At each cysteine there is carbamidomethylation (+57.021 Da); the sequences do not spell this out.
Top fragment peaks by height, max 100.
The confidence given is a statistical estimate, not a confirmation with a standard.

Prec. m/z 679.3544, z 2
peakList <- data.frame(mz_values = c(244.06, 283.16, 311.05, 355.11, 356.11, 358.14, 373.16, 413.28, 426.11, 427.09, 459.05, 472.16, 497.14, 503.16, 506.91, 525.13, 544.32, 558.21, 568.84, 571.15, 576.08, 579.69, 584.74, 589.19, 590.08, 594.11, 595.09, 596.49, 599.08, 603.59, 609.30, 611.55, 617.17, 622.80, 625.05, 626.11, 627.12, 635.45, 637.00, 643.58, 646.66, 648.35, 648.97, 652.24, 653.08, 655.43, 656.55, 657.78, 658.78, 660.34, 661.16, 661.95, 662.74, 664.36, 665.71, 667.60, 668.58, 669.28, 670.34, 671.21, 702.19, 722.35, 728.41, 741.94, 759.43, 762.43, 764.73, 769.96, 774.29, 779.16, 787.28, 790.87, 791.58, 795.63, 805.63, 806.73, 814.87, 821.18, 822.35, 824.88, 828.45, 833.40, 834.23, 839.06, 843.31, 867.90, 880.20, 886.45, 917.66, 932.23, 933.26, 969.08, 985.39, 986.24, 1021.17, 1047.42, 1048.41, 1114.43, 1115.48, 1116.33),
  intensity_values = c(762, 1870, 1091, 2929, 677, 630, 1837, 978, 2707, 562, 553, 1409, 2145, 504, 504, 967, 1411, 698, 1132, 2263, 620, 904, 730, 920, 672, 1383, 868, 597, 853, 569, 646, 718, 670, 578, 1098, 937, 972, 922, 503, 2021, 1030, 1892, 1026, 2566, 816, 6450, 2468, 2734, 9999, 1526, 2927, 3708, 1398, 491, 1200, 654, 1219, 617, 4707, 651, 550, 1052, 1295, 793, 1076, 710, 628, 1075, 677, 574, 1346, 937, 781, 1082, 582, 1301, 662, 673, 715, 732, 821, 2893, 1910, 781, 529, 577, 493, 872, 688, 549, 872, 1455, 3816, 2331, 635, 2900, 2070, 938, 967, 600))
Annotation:
m/z 244.06: y2
m/z 283.16: a2
m/z 311.05: b2
m/z 355.11: y3-H2O
m/z 373.16: y3
m/z 426.11: b3
m/z 427.09: b3 13C
m/z 472.16: y4
m/z 497.14: a4
m/z 525.13: b4
m/z 571.15: y5
m/z 787.28: b6
m/z 833.40: y7
m/z 834.23: y7 13C
m/z 886.45: b7
m/z 985.39: b8
m/z 986.24: b8 13C
m/z 1047.42: y9
m/z 1048.41: y9 13C
m/z 1114.43: b9
Sequence: FYDVYVVVEPK
Confidence: very high
Next best: -
Formula: C67H96N12O18
Calculated mass: 1356.6966 Da
Precursor mass error: -1.7 ppm
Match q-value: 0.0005
Observed mass: 1356.694 Da
Residues whose order the peaks leave open: F1-Y2, Y5-V6, P10-K11

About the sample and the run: Origin (species): Pieris rapae rapae. Experimental condition: health: wild-caught adult male. Protein digestion was performed with trypsin. Tandem mass spectra were obtained on Orbitrap Fusion Lumos by means of CID fragmentation. The fragment scans are low resolution (about ±0.5 m/z).